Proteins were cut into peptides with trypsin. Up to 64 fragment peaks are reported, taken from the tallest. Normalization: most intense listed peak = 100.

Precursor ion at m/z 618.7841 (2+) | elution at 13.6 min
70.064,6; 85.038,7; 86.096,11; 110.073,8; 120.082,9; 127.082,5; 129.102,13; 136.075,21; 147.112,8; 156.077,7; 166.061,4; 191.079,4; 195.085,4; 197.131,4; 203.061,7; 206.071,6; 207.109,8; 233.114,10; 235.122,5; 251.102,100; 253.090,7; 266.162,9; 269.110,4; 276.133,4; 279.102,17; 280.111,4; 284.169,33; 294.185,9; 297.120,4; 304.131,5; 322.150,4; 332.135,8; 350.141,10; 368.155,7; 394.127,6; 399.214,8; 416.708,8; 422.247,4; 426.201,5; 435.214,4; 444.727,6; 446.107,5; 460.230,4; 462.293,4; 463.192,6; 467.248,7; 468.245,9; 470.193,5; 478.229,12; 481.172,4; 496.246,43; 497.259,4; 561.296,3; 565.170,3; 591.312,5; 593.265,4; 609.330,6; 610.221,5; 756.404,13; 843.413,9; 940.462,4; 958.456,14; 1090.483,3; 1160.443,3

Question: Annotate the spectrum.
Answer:
147.11 y1
284.17 y2
399.21 y3
496.25 y4
609.33 y5
756.40 y6
843.41 y7
958.46 y8
279.10 b2
394.13 b3
481.17 b4
1090.48 b9
129.10 y1-H2O
266.16 y2-H2O
478.23 y4-H2O
591.31 y5-H2O
940.46 y8-H2O
610.22 b5-H2O
251.10 a2
253.09 int(DH)
350.14 int(PDH)
70.06 imm. P
86.10 imm. L/I
110.07 imm. H
120.08 imm. F
136.08 imm. Y
280.11 b2 13C

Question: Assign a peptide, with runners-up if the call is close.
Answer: DYDSFLPDHK
ID confidence: 90%
Other possibilities: none